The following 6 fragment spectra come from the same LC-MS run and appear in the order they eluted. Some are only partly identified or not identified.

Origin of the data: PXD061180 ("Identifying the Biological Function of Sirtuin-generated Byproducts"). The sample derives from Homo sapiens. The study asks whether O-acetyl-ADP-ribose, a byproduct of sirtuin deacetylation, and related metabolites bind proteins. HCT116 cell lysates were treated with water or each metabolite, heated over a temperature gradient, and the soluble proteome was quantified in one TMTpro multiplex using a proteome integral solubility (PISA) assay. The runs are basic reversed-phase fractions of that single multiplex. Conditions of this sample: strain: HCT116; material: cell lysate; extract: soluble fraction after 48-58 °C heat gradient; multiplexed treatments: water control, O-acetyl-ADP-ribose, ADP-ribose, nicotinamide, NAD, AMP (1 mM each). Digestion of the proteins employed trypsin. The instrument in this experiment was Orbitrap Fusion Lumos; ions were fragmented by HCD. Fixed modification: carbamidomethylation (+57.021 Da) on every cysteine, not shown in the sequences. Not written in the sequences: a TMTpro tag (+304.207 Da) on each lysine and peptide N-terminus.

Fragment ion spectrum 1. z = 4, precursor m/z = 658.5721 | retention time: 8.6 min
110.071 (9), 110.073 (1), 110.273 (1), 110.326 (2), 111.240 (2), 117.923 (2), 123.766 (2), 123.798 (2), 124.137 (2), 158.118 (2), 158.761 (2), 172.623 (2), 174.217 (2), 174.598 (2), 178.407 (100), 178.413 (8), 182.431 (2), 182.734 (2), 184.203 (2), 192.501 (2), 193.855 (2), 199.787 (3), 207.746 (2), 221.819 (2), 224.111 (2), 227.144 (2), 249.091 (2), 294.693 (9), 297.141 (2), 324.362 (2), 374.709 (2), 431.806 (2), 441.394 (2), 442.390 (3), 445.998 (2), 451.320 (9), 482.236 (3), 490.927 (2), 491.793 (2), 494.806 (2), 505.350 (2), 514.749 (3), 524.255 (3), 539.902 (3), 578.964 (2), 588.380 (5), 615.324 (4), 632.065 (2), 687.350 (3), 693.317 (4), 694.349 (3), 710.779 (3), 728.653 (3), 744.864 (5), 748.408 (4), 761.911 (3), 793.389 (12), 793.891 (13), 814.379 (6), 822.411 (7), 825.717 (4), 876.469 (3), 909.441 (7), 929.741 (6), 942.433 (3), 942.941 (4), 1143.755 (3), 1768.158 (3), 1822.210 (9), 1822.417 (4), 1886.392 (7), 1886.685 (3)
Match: not identified

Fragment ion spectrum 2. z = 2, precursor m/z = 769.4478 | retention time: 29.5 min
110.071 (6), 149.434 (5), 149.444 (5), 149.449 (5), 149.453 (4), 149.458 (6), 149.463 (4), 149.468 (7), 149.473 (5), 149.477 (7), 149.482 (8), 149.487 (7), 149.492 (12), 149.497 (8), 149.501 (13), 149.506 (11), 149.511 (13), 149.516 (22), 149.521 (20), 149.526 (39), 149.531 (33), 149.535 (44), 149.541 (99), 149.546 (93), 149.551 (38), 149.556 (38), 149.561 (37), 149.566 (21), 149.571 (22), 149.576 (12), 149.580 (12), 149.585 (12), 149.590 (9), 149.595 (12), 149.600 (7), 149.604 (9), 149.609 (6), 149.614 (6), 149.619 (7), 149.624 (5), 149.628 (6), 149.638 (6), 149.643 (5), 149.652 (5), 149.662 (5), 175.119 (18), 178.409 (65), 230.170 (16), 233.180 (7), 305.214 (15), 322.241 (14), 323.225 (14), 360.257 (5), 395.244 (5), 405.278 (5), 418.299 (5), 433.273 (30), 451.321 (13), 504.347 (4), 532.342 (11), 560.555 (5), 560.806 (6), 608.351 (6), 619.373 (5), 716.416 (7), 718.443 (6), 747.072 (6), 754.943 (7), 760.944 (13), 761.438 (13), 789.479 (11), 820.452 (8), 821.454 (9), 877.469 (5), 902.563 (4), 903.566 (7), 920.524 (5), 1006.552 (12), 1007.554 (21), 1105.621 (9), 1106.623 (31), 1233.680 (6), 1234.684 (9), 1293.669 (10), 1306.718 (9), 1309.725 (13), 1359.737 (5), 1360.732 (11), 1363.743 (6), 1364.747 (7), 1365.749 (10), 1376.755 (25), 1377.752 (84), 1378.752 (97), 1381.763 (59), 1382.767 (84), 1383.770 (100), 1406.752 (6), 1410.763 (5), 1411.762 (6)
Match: QVSVALSSSSIR (fair)
Labelled peaks: {"y1": 175.119, "cleaved tag": 305.214, "a1": 405.278, "b1": 433.273, "a2": 504.347, "b2": 532.342, "b3": 619.373, "b4": 718.443, "b5": 789.479, "y8": 820.452, "b6": 902.563, "y10": 1006.552, "y11": 1105.621}

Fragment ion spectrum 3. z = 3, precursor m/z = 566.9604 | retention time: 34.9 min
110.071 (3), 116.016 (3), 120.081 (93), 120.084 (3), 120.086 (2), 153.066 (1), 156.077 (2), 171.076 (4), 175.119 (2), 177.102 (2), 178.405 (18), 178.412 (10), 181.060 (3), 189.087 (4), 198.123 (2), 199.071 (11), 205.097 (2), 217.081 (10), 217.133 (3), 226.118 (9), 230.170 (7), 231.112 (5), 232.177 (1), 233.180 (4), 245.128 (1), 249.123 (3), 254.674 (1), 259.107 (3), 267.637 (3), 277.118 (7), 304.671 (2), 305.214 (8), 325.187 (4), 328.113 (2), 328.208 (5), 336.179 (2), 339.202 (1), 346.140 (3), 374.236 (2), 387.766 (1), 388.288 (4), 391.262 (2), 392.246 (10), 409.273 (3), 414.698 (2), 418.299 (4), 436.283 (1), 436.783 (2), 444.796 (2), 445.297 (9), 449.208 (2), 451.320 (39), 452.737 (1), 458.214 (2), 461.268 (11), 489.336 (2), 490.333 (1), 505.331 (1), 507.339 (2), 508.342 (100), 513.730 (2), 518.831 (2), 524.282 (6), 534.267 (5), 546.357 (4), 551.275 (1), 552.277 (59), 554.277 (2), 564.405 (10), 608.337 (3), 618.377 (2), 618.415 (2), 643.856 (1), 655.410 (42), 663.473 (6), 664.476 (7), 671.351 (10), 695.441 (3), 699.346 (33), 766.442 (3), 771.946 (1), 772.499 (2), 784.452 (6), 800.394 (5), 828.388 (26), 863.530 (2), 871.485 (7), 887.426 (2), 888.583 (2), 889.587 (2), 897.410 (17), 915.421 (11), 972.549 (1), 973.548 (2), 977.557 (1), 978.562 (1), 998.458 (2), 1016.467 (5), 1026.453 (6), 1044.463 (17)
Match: SYECAEFGK (fair)
Labelled peaks: {"F immonium": 120.081, "internal FG-CO": 177.102, "internal FG": 205.097, "internal EF-CO": 249.123, "y2 2+": 254.674, "internal EF-H2O": 259.107, "internal EF": 277.118, "cleaved tag": 305.214, "y3 2+": 328.208, "b1": 392.246, "y1": 451.320, "y2-H2O": 490.333, "y2": 508.342, "y3": 655.410, "y4-H2O": 766.442, "y4": 784.452, "a5": 887.426, "b5-H2O": 897.410, "b5": 915.421, "a6": 1016.467, "b6-H2O": 1026.453, "b6": 1044.463}

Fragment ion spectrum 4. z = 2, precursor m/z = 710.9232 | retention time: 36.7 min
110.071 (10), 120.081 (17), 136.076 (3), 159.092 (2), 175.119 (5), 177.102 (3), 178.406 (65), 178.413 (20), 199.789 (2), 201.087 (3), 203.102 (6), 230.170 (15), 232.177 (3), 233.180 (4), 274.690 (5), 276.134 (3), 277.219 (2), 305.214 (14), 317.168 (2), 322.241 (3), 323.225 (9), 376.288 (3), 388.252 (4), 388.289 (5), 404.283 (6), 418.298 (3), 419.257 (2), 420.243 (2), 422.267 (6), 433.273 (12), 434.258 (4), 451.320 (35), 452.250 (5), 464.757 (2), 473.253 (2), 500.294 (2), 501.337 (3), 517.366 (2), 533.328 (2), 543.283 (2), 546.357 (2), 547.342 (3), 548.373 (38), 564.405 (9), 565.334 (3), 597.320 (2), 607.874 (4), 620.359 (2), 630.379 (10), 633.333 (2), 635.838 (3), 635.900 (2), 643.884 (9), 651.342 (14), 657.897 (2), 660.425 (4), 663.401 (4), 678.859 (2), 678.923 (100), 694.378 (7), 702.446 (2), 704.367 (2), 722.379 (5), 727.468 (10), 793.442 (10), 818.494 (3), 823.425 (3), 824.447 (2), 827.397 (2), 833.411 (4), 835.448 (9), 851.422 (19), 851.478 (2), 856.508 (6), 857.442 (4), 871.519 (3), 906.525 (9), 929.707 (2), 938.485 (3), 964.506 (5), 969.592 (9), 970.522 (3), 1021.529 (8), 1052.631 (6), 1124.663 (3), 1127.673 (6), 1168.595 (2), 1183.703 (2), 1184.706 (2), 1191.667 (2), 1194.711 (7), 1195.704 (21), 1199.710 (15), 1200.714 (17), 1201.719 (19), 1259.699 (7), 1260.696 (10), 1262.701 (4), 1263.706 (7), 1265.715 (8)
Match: unidentified

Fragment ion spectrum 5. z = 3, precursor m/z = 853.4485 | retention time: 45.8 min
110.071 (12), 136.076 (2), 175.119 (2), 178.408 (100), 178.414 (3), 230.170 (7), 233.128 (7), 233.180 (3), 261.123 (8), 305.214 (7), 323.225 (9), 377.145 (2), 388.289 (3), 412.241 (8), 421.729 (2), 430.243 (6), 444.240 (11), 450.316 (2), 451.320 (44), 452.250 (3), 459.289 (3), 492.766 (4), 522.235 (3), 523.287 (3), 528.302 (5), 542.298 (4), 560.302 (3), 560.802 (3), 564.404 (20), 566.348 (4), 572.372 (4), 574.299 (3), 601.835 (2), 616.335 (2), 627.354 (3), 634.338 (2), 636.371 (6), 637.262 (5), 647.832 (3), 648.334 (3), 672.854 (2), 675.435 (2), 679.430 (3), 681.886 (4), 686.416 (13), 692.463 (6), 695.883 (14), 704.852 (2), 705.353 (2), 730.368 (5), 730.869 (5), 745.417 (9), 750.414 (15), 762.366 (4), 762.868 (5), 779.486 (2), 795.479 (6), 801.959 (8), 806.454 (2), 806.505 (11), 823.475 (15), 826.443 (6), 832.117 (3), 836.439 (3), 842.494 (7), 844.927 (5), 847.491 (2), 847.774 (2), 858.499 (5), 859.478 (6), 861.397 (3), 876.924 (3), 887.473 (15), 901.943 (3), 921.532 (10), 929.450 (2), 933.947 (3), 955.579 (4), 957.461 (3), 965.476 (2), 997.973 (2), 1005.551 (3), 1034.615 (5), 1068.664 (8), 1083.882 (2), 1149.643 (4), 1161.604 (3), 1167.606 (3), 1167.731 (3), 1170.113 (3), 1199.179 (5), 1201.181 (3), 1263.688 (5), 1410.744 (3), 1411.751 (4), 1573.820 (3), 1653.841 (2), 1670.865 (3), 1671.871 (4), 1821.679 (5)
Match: no confident match
Seems to contain ions of: M[Oxidation]ALNHPYFNDLDNQIK/3 at m/z 853.11, with y1 451.320, b2 523.287, y2 564.404, b3 636.371, y3 692.463, b4 750.414, y4 806.505, b5 887.473, y5 921.532, y6 1034.615, y7 1149.643, y8 1263.688, y10 1573.820, y11 1670.865

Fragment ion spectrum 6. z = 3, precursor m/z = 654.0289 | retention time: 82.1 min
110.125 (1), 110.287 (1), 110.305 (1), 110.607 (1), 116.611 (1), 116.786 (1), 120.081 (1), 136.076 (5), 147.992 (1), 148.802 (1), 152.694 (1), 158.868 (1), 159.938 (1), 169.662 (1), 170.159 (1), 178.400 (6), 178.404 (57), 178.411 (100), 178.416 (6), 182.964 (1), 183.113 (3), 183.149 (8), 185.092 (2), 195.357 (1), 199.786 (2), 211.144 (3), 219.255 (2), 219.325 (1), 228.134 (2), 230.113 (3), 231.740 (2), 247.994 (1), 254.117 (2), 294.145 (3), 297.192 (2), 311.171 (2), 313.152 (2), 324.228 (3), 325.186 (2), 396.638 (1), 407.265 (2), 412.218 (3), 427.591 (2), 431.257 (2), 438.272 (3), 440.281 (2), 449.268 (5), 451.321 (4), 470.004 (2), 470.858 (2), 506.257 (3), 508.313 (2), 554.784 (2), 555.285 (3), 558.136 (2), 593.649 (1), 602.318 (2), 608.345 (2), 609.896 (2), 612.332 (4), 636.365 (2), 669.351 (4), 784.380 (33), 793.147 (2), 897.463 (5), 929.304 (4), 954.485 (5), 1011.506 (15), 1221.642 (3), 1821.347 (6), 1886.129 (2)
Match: unidentified